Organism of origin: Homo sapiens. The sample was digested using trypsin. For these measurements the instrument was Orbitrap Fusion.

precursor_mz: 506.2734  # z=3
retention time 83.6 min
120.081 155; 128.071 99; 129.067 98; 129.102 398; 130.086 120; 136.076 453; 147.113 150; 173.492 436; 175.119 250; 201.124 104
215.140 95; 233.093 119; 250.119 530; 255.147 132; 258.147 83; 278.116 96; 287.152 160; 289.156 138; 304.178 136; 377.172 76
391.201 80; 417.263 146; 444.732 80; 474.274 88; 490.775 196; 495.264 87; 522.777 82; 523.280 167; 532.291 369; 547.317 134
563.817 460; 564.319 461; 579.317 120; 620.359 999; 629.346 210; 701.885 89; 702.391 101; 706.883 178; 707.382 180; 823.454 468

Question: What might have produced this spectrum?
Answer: NYLFRPPPPYPR
Match confidence: very high, 99%

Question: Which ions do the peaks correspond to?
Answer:
175.119  y1
532.291  y4
629.346  y5
823.454  y7
563.817  y9^2
620.359  y10^2
701.885  y11^2
278.116  b2
391.201  b3
255.147  y2-17
250.119  a2
304.178  int. FR
417.263  int. LFR
120.081  imm. F
136.076  imm. Y
564.319  y9^2 13C
702.391  y11^2 13C

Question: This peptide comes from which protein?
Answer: Tyrosine-protein phosphatase non-receptor type 14 (PTPN14, Q15678), residues 561 to 572.

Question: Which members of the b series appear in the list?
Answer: b2 and b3.

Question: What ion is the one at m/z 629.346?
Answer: m/z 629.346 is labelled y5, which refers to the last 5 residues (PPYPR), charge 1+.

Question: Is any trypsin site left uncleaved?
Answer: Zero.